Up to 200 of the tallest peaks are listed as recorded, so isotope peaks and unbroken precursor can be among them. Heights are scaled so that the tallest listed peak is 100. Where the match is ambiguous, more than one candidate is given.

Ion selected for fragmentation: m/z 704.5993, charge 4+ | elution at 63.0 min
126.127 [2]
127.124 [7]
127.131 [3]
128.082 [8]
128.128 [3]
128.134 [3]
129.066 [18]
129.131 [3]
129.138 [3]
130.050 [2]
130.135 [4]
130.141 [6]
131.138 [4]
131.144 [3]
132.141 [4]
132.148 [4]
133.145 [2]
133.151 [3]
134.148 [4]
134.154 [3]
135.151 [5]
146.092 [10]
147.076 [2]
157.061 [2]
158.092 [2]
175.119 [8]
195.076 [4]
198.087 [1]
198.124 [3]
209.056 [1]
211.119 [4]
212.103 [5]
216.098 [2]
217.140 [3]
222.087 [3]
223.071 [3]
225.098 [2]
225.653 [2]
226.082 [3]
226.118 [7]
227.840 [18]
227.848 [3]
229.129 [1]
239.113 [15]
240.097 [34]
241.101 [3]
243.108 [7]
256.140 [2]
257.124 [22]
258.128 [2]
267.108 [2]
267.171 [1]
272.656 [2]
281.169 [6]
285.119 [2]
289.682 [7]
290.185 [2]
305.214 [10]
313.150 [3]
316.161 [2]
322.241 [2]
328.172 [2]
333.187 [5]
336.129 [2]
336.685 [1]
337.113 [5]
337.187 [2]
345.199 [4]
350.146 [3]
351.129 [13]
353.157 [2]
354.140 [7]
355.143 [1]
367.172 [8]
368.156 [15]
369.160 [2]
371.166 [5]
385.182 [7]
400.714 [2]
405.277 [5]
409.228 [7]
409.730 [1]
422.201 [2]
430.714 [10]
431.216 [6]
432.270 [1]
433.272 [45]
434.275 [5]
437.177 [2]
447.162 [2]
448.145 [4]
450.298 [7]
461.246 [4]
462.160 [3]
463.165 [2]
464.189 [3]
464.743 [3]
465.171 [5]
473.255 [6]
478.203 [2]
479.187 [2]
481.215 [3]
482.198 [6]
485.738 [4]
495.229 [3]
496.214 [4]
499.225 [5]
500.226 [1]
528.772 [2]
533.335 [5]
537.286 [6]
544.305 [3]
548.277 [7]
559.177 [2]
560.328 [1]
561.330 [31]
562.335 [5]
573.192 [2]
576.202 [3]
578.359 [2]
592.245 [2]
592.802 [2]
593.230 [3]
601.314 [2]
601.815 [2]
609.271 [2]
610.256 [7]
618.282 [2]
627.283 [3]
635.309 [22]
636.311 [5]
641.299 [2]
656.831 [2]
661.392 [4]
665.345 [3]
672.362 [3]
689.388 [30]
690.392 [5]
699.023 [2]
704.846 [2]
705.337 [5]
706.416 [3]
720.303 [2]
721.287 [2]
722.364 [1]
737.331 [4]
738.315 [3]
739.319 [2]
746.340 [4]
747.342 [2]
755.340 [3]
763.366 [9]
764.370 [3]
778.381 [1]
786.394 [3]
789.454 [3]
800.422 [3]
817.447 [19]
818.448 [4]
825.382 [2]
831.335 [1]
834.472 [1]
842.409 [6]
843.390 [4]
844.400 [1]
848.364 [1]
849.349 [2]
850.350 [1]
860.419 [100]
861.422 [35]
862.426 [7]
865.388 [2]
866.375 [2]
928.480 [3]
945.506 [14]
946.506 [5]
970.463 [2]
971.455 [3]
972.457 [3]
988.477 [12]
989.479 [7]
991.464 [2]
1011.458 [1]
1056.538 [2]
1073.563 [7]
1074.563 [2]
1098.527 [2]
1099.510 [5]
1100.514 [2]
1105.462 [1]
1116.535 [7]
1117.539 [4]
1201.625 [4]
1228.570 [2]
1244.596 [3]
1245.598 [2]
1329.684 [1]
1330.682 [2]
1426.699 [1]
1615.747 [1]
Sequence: [TMTpro]-QQQQQQQQNQQQQPQSSQGTR
Probability: 99%
Modifications: a TMTpro tag on the N-terminus
Formula: C105[13C]7H184N40[15N]2O43
Precursor mass error: +0.1 ppm
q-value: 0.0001
Species: Homo sapiens
Annotated peaks: 860.419: y8; 433.272: b1; 861.422: y8+i; 561.330: b2; 689.388: b3; 635.309: y6; 257.124: int(QQ); 817.447: b4; 945.506: b5; 988.477: y9; 430.714: y8²⁺; 305.214: intact tag; 763.366: y7; 175.119: y1; 127.124: tag reporter; 1116.535: y10; 1073.563: b6; 862.426: y8+2i; 548.277: y5; 989.479: y9+i; 243.108: int(QN); 226.118: int(QP); 385.182: int(QQQ); 431.216: y8²⁺+i; 130.141: tag reporter; 842.409: y8-H2O; 434.275: b1+i; 1099.510: y10-NH3; 405.277: a1; 135.151: tag reporter; 499.225: int(QQQN); 690.392: b3+i; 371.166: int(QQN); 636.311: y6+i; 946.506: b5+i; 333.187: y3; 562.335: b2+i; 533.335: a2; 131.138: tag reporter; 134.148: tag reporter; 461.246: y4; 843.390: y8-NH3; 132.148: tag reporter; 661.392: a3; 1117.539: y10+i; 746.340: y7-NH3; 818.448: b4+i; 130.135: tag reporter; 132.141: tag reporter; 1201.625: b7; 485.738: y9-H2O²⁺; 128.134: tag reporter; 313.150: int(PQS); 128.128: tag reporter; 544.305: b2-NH3; 131.144: tag reporter; 129.131: tag reporter; 972.457: y9-NH3+i; 971.455: y9-NH3; 133.151: tag reporter; 127.131: tag reporter; 789.454: a4; 1244.596: y11; 129.138: tag reporter; 764.370: y7+i; 198.124: int(QP-CO); 672.362: b3-NH3; 134.154: tag reporter; 800.422: b4-NH3; 928.480: b5-NH3; 422.201: y8-NH3²⁺; 158.092: y1-NH3; 258.128: int(QQ)+i; 1056.538: b6-NH3; 1100.514: y10-NH3+i; 1074.563: b6+i; 126.127: tag reporter; 1330.682: b8+i; 133.145: tag reporter; 970.463: y9-H2O; 1245.598: y11+i; 618.282: y6-NH3; 316.161: y3-NH3; 1098.527: y10-H2O; 216.098: int(QS); 747.342: y7-NH3+i; 500.226: int(QQQN)+i; 1426.699: b9-NH3; 229.129: int(QQ-CO); 844.400: y8-NH3+i; 198.087: int(QS-H2O); 1329.684: b8

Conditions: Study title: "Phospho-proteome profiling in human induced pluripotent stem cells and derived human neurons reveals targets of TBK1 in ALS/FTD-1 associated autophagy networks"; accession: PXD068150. The sample was sourced from Homo sapiens. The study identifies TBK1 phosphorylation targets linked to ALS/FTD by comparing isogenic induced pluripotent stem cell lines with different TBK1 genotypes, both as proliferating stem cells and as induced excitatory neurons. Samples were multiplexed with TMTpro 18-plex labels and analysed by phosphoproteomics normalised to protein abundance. The sample: method: TMTpro 18-plex, Orbitrap HCD MS2. Digestion protease: trypsin. Dissociation method: HCD.